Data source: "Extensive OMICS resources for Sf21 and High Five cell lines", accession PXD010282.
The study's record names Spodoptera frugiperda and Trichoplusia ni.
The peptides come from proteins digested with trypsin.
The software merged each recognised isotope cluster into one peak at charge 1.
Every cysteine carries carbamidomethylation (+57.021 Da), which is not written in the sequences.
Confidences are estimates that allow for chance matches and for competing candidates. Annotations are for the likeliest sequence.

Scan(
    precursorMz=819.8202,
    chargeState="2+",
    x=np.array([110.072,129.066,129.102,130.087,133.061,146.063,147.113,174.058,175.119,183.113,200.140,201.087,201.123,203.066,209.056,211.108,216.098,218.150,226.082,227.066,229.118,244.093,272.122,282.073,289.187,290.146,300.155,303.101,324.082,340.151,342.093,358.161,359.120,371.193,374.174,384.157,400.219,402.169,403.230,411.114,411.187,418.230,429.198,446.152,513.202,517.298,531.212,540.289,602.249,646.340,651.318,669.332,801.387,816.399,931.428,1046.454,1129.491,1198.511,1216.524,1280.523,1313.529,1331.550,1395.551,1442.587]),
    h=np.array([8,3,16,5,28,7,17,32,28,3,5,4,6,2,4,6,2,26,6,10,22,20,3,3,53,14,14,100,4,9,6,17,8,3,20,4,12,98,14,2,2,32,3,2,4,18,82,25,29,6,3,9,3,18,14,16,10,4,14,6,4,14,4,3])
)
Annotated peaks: y1+ +R at 175.119, y2+ +D at 290.146, y3+ +L at 403.230, y4+ +H at 540.289, y5+ +E at 669.332, y6+ +F at 816.399, y7+ +D at 931.428, y8+ +D at 1046.454, y10+ +SM[Oxidation] at 1280.523, y11+ +D at 1395.551, b2+ +DQ at 244.093, b3+ +D at 359.120, b4+ +S at 446.152, y5-H2O+ at 651.318, y9-CH4SO+ at 1129.491, y10-CH4SO+ at 1216.524, y11-CH4SO+ at 1331.550, b2-H2O+ at 226.082, b2-NH3+ at 227.066, b3-NH3+ at 342.093, a2+ at 216.098, imm H at 110.072
Interpretation: DQDSM[Oxidation]DDFEHLDR
Estimated confidence: 99%
Modifications: oxidation on M5
Theoretical neutral mass: 1637.6264 Da
Explained intensity: 26%
Observed mass: 1637.626 Da
Residues whose order the peaks leave open: D1-Q2